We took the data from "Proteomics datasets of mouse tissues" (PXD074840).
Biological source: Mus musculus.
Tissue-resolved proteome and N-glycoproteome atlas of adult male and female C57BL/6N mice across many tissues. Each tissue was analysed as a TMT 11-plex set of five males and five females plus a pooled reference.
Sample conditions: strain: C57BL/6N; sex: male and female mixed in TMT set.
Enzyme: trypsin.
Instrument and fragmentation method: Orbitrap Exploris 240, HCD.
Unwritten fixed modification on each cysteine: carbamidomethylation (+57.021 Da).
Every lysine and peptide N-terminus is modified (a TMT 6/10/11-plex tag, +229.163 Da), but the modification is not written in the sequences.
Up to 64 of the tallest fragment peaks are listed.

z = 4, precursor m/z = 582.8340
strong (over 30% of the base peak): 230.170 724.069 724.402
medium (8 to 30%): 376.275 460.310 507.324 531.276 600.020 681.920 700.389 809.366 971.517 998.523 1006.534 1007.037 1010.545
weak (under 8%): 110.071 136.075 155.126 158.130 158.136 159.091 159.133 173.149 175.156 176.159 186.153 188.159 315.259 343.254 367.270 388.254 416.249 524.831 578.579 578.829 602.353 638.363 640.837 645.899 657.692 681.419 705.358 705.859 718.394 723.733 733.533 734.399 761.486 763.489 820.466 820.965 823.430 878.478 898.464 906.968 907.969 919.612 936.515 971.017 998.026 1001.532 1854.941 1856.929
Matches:
1. WDYDKNEWKK [0.99]
PTMs: only the fixed ones
Formula: C98[13C]16H170N20[15N]4O27
Theoretical neutral mass: 2327.3085 Da
Mass error: -0.7 ppm
Share of listed intensity explained: 34%
Cleavages seen: 7 of 9
From protein: Cytochrome c oxidase subunit 4 isoform 1, mitochondrial (Cox4i1, P19783)
Species: Mus musculus
Order not fixed by the main ion series: Y3-D4, K5-N6
Fragment ions: 230.17 whole tag, 507.32 y6³⁺, 809.37 b4, 531.28 b2, 600.02 y8³⁺, 376.28 y1, 460.31 y3²⁺, 638.36 y9³⁺, 705.86 b7²⁺ iso1, 578.83 precursor-NH3⁴⁺ iso1, 705.36 b7²⁺, 640.84 b6²⁺, 524.83 y4²⁺, 416.25 b1, 578.58 precursor-NH3⁴⁺, 388.25 a1, 919.61 y3, 136.08 imm Y, 733.53 y2, 367.27 y2²⁺, 159.09 imm W